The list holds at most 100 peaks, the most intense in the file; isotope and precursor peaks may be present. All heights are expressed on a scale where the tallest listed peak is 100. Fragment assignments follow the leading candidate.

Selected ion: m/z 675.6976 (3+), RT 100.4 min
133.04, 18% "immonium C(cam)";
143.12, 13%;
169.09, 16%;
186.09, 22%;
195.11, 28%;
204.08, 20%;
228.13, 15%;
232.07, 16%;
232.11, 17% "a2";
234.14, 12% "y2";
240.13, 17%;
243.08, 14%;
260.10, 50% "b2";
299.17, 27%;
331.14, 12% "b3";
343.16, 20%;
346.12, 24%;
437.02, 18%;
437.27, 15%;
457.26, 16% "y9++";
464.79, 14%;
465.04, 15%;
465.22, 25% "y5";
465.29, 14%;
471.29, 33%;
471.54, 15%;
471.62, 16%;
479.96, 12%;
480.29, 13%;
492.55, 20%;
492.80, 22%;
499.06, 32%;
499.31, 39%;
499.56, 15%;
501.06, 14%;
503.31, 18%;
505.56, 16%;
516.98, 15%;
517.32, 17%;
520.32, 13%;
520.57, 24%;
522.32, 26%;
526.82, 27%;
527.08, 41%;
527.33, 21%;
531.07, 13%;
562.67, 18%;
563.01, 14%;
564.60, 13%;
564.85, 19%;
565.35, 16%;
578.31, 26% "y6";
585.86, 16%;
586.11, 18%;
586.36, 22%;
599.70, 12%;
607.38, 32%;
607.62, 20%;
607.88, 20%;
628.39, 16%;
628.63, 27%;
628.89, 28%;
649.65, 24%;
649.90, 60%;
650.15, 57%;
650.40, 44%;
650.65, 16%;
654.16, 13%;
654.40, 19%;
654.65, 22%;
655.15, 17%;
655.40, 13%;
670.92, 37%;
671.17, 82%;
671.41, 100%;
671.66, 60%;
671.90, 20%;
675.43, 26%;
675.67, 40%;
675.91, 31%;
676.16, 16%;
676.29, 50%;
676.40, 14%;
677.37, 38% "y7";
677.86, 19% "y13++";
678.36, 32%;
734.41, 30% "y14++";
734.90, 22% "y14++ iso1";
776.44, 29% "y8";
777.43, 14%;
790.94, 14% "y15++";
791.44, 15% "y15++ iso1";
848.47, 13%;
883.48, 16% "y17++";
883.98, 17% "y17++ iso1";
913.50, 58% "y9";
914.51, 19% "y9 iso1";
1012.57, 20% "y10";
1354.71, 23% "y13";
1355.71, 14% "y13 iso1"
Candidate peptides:
* VC[+57.0215]ANLLNDLVHVVIGSSSK | 0.99
Modifications: carbamidomethylation on C2
Formula: C87H149N25O28S
Error: -0.7 ppm
Bonds covered: 12 of 18
Observed mass: 2024.071 Da
Order taken from the database: V1-C2, N7-L9, G15-S17, S18-K19

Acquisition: Recorded for this sample: organism: Nicotiana benthamiana. The proteins were cleaved with trypsin. Mass spectrometer: Orbitrap Exploris 480. Fragmentation method: HCD.